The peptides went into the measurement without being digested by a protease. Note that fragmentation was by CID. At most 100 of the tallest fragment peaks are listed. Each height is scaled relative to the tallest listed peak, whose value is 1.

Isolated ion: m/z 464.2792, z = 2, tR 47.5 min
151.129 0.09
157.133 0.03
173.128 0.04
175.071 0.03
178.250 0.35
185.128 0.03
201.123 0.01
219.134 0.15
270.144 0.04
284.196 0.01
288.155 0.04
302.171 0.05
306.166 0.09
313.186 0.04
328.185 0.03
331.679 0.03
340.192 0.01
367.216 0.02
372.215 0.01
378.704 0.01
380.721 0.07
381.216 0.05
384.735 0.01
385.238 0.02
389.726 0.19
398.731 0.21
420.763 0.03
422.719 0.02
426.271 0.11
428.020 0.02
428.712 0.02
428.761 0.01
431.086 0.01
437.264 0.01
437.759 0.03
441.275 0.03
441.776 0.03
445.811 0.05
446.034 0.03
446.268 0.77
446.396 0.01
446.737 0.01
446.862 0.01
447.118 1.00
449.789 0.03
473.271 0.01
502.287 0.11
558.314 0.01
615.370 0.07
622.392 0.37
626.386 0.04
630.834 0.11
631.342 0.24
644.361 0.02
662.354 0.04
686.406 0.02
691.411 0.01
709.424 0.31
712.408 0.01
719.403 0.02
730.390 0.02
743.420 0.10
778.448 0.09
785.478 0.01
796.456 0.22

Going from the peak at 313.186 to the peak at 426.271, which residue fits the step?
Observed difference: 113.085. Matching residue: leucine or isoleucine (L/I). Residue mass: 113.084.

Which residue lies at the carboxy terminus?
Leucine or isoleucine, i.e. L/I.

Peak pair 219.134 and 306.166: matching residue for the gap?
The gap amounts to 87.032; the matching residue is serine (S) at residue mass 87.032.

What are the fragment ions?
y2 +SL 219.134, y3 +S 306.166, y5 +PV 502.287, y6 +L 615.370, y8++ +PK 420.763, b3 +SPK 313.186, b4 +L 426.271, b6 +PV 622.392, b7 +S 709.424, b8 +S 796.456, b8++ 398.731, y2-H2O 201.123, y3-H2O 288.155, b7-H2O 691.411, b8-H2O 778.448, b8-H2O++ 389.726

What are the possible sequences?
SPKLPVSSL
ID confidence: 0.90

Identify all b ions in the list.
b3, b4, b6, b7 and b8.

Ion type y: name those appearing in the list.
y2, y3, y5, y6 and y8.